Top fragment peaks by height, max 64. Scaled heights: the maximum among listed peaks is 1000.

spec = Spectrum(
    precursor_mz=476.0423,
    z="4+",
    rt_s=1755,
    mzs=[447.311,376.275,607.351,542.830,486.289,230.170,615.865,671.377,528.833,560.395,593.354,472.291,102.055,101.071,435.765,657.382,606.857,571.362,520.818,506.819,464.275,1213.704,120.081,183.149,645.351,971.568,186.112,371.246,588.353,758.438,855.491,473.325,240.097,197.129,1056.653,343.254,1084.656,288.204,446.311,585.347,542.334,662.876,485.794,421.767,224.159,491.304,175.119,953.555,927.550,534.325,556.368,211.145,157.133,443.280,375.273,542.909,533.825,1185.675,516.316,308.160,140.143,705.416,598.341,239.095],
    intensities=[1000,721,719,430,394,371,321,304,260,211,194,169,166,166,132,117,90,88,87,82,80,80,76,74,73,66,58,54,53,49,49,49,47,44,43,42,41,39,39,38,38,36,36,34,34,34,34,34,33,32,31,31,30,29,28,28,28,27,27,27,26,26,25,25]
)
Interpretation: (tmt)-IRLEETIEQLAK(tmt)
Match confidence: 50%
Alternatives: (tmt)-IRLEETLEQLAK(tmt) (confidence 50%)
Leucine and isoleucine cannot be told apart here.
Interpreted peaks under the best match: [(101.071, "immonium Q"), (102.055, "immonium E"), (224.159, "y2++"), (230.170, "intact tag"), (343.254, "b1"), (371.246, "b4++"), (376.275, "y1"), (435.765, "b5++"), (447.311, "y2"), (486.289, "b6++"), (516.316, "y7++"), (533.825, "b7-H2O++"), (534.325, "b7-H2O++ isotope"), (542.830, "b7++"), (560.395, "y3"), (598.341, "b8-H2O++"), (607.351, "b8++"), (671.377, "b9++"), (953.555, "b6-H2O"), (971.568, "b6"), (1056.653, "a7"), (1084.656, "b7"), (1213.704, "b8")]

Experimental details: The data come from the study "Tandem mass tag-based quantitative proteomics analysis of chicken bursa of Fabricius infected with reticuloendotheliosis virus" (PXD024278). The sample was obtained from Gallus gallus. Sample details: strain: specific-pathogen-free chicken; material: bursa of Fabricius; fraction: 5. The digestion used trypsin. Instrument: Q Exactive Plus; fragmentation: HCD.